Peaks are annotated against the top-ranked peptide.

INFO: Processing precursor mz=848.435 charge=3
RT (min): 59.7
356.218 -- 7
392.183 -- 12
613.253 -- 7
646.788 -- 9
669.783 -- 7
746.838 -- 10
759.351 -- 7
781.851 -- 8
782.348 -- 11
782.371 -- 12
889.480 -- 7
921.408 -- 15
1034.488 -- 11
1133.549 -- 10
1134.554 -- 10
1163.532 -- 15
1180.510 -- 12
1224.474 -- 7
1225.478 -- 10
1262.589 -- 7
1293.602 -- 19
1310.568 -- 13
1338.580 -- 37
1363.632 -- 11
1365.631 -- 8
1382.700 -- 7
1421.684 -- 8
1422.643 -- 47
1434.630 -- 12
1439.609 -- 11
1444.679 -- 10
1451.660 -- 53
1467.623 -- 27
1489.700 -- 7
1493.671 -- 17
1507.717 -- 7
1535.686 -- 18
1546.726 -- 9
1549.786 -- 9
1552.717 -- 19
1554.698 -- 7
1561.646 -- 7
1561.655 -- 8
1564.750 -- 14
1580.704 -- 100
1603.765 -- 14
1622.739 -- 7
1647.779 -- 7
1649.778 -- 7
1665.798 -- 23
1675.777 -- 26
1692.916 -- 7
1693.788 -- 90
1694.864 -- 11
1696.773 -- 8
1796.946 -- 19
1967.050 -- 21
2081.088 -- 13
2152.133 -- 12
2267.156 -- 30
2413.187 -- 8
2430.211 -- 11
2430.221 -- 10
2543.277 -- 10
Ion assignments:
- 889.480: y(8)
- 1382.700: y(13)
- 1796.946: y(17)
- 1967.050: y(19) +GL
- 2081.088: y(20) +N
- 2152.133: y(21) +A
- 2267.156: y(22) +D
- 2430.211: y(23) +Y
- 392.183: b(3) +IYD
- 2413.187: y(23)-17
- 1549.786: b(15)-18
ID: IYDANGLSLLTSFATSTDVAEAKR, 90%
Calculated mass: 2542.2915 Da; Intensity explained: 15%; Bonds covered: 8 of 23; Neutral mass: 2542.283 Da

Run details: Species sampled: Chryseobacterium nematophagum. Experimental condition: material: culture supernatant (secreted proteins); time: overnight culture; extract: TCA precipitation. Proteolytic enzyme: trypsin. Spectrometer: timsTOF HT.